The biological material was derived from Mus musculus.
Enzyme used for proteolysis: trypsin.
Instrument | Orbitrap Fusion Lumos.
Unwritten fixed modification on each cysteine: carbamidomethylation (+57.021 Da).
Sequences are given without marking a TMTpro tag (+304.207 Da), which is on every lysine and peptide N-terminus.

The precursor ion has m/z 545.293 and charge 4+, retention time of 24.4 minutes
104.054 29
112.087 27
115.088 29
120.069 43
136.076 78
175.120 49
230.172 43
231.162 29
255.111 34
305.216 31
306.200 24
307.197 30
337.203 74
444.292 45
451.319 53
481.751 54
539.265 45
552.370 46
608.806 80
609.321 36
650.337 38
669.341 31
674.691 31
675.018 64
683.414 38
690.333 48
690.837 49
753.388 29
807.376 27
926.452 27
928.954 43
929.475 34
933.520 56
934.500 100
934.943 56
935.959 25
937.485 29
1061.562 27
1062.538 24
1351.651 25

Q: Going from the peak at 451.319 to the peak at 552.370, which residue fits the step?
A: Peak-to-peak difference 101.051; matches threonine (T), residue mass 101.048.

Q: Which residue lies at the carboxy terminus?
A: K, that is, lysine.

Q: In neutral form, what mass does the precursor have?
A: 2177.143 Da, i.e. (m/z − 1.00728) × 4.

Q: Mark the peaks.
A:
608.806  b8-NH3++
136.076  imm. Y
337.203  b3++
481.751  b6++
451.319  y1
690.837  b9-NH3++ isotope
690.333  b9-NH3++
552.370  y2
539.265  b7++
683.414  y3
305.216  cleaved tag
104.054  imm. M
231.162  b1++
753.388  y10++
112.087  imm. R-NH3

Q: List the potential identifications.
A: RPDSSDDRYVMTK [very strong]

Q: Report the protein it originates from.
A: Zinc finger RNA-binding protein (Zfr, O88532), residues 718 to 730.